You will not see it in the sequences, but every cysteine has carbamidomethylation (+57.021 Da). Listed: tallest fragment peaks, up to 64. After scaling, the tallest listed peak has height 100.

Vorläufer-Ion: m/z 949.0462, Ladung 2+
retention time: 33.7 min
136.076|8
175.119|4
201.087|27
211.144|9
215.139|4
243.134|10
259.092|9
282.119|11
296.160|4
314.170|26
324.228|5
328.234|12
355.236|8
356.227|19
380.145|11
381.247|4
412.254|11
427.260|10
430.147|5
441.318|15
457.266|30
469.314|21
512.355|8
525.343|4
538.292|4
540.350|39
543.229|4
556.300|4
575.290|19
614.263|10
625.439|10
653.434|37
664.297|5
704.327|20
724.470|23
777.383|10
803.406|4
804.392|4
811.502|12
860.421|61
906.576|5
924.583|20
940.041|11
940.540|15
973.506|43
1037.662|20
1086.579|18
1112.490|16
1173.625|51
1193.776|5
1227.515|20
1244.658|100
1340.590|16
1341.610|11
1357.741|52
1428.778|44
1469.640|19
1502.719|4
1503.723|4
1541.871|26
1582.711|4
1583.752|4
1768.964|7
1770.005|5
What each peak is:
- y1, 175.12
- y6, 575.29
- y7, 704.33
- y8, 803.41
- y9, 860.42
- y10, 973.51
- y11, 1086.58
- y12, 1173.63
- y13, 1244.66
- y14, 1357.74
- y15, 1428.78
- y16, 1541.87
- b4, 356.23
- b5, 469.31
- b6, 540.35
- b7, 653.43
- b8, 724.47
- b9, 811.50
- b10, 924.58
- b11, 1037.66
- b13, 1193.78
- b10-H2O, 906.58
- a4, 328.23
- a5, 441.32
- a6, 512.36
- a7, 625.44
- p-H2O(2+), 940.04
- p-NH3(2+), 940.54
- GILA internal, 355.24
Suggested sequence: KGGILAIASLIGVEGGNATR - 99%
Mods: none
Elemental formula: C82H145N25O26
Monoisotopic mass: 1896.0793 Da
Mass error: -0.7 ppm
Share of listed intensity explained: 68%
Bond coverage: 12 of 19
Organism: Homo sapiens
Precursor neutral mass: 1896.078 Da
Order not shown by the fragments: K1-I4, G15-T19
Further peaks fit a co-eluting peptide: EALIEIDYGDLCEDLK, charge 2, m/z 948.45; its peaks: b2 201.09, b3 314.17, b5 556.30, y5 664.30, y6 777.38, y9 1112.49, y10 1227.52, y12 1469.64

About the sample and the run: Organism(s): Homo sapiens. The sample: run type: fraction series; strain: Hep3B; material: cells; health: hepatocellular carcinoma; method: Q Exactive, data-dependent LC-MS/MS; fraction: fraction 23. MS2 fragmentation method: HCD.